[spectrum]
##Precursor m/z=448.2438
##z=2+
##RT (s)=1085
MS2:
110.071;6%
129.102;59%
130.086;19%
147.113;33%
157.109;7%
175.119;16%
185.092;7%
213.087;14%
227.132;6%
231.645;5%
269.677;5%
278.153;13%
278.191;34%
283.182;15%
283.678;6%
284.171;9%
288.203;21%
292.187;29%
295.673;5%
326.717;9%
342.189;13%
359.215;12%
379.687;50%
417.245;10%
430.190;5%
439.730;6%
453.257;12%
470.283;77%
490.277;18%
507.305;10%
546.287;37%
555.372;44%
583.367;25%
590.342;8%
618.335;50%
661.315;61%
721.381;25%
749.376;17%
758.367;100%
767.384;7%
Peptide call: GRYLQMK (confidence 95%)
Modified residues: none; Elemental formula: C39H66N12O10S; Theoretical neutral mass: 894.4746 Da; Precursor mass error: -1.7 ppm; Explained intensity: 27%; Bonds covered: 3 of 6; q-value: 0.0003; Precursor neutral mass: 894.473 Da; Residues the ladder does not order: G1-L4
Annotation: {"129.102": "y1-H2O", "130.086": "y1-NH3", "147.113": "y1", "278.153": "y2", "439.730": "precursor-NH3²⁺", "490.277": "b4", "590.342": "a5", "618.335": "b5", "721.381": "a6", "749.376": "b6"}

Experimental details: The study covers Homo sapiens and Mus musculus. Mouse cerebellum lysed in 8 M urea, in-solution trypsin digestion, label-free nLC-ESI-MS/MS on Orbitrap Exploris 480; sacsin immunoprecipitation eluates from differentiated SH-SY5Y cells analysed on Q Exactive HF. The sample: strain: C57BL/6; material: cerebellum; genotype: wild type; extract: whole tissue lysate (8 M urea); method: Orbitrap Exploris 480. Digest: trypsin. Fragmented using HCD.